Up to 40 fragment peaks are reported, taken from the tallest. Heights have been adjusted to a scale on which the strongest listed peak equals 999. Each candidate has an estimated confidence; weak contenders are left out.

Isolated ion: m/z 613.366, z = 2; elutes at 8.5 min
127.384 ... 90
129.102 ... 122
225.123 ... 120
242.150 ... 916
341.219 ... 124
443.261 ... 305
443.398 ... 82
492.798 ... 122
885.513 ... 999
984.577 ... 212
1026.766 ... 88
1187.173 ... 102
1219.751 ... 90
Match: LQVPEKDIKR
Assignment confidence: uncertain
Interpreted peaks:
127.384 ... 90 unassigned
129.102 ... 122 unassigned
225.123 ... 120 b2-NH3
242.150 ... 916 b2
341.219 ... 124 b3
443.261 ... 305 y7^2
443.398 ... 82 unassigned
492.798 ... 122 y8^2
885.513 ... 999 y7
984.577 ... 212 y8
1026.766 ... 88 unassigned
1187.173 ... 102 unassigned
1219.751 ... 90 unassigned

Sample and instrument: The sample was taken from Eubacterium maltosivorans. Sample conditions: material: cells; medium: basal medium with 2.5 g/L peptone and 2.5 g/L yeast extract; treatment: betaine; dose: 20 mM; time: late exponential phase. The protease used was trypsin. Setup: Orbitrap Exploris 480, HCD.